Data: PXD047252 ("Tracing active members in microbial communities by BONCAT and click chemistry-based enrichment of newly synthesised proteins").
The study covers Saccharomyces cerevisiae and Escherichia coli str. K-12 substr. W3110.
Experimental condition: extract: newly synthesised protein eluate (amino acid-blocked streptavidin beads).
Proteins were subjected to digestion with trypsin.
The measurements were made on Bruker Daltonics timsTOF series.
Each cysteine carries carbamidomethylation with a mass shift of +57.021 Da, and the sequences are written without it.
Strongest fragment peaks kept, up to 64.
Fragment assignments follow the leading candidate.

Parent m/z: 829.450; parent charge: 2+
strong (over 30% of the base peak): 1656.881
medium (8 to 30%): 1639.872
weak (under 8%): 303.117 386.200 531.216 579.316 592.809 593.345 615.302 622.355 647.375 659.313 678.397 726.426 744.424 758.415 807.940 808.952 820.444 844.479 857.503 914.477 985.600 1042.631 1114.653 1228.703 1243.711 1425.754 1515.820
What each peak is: b2 303.117 | internal-GAEK 386.200 | y11++ 593.345 | y6 647.375 | y13++ 678.397 | y7-H2O 726.426 | y7 744.424 | y14++ 758.415 | precursor-H2O++ 820.444 | y8 857.503 | b8 914.477 | y9 985.600 | y10 1114.653 | y14 1515.820
Top hit: [+43.0058]-VCLGAEKIPSINVSK
Reliability: probable, 85%
Mods: carbamylation on the N-terminus
Molecular formula: C71H124N20O23S
Share of listed intensity explained: 24%
Backbone bonds with an ion: 8 of 14
Protein match: Pyruvate kinase II (pykA, P21599)
Residues: 337-351
Species: Escherichia coli
Observed mass: 1656.885 Da